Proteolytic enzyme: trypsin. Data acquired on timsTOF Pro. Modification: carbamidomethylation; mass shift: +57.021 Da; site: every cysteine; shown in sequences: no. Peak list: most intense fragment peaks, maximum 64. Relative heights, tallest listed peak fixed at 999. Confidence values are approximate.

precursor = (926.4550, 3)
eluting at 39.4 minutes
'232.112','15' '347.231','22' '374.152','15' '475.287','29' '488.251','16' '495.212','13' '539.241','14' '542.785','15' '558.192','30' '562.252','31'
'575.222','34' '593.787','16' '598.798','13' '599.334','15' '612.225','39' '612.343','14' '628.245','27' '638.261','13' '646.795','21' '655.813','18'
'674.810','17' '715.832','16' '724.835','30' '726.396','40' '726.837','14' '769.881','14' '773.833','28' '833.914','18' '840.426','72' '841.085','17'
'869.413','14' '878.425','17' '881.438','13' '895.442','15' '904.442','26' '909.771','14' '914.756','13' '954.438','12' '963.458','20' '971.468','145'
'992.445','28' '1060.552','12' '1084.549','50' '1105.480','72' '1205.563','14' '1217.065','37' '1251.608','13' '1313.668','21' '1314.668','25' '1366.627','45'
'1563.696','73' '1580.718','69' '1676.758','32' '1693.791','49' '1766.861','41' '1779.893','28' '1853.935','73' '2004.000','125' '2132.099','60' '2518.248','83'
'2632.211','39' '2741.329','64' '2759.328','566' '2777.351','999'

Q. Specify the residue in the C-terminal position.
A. Lysine [K].

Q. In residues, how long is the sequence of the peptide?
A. Length: 25 residues.

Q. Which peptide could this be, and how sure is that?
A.
1. QMNNSAKPHDVSGVDLLMNNHQSLK (confidence 99%)

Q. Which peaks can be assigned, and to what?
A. 347.231 y3+; 475.287 y4+; 612.343 y5+; 726.396 y6+; 840.426 y7+; 971.468 y8+; 1084.549 y9+; 542.785 y9++; 599.334 y10++; 2004.000 y18+; 2132.099 y19+; 2518.248 y23+; 374.152 b3+; 575.222 b5+; 562.252 b10++; 1366.627 b13+; 1580.718 b15+; 1693.791 b16+; 954.438 y8-NH3+; 769.881 y14-NH3++; 2632.211 y24-NH3+; 558.192 b5-NH3+; 628.245 b6-H2O+; 1105.480 b10-H2O+; 646.795 b12-NH3++; 674.810 b13-H2O++; 724.835 b14-NH3++; 1563.696 b15-NH3+; 1676.758 b16-NH3+; 895.442 b17-NH3++; 232.112 a2+; 2777.351 precursor+